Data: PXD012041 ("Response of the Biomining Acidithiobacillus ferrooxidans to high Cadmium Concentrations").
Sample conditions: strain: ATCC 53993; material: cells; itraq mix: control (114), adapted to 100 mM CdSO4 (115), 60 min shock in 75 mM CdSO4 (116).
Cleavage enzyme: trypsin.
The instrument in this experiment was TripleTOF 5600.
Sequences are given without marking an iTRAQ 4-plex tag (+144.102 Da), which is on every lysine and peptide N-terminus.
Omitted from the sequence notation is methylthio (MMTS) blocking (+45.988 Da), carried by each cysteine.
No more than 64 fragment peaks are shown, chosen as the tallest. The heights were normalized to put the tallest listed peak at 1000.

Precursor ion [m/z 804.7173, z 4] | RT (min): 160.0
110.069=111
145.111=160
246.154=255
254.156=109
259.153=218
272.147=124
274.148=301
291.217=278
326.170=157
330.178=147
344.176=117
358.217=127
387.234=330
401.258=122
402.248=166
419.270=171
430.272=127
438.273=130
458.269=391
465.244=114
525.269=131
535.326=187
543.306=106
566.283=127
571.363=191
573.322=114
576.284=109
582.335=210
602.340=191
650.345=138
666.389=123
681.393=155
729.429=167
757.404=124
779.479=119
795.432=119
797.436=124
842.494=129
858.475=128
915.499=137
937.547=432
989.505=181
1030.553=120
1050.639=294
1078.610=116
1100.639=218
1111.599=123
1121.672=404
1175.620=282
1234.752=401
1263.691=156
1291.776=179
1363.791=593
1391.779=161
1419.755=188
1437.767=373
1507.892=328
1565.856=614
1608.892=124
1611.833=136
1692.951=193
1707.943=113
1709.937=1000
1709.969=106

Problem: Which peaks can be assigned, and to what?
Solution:
1709.937,y13
458.269,b3
387.234,b2
274.148,b1
1175.620,y8
291.217,y1
246.154,a1
582.335,y3
1692.951,y13-NH3
571.363,b4
419.270,y2
729.429,b6
402.248,y2-NH3
681.393,y4
915.499,y6
842.494,b7
430.272,a3
401.258,y2-H2O

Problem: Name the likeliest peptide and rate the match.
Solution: ELALGTLLARPLNPPLARPYSFVYQK (99%)

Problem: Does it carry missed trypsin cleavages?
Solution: None present.

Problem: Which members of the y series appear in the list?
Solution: y1, y2, y3, y4, y6, y8 and y13.

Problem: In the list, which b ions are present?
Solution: b1, b2, b3, b4, b6 and b7.

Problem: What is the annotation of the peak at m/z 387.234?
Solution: m/z: 387.234 | Ion: b2 | Description: the first 2 residues (EL), charge 1+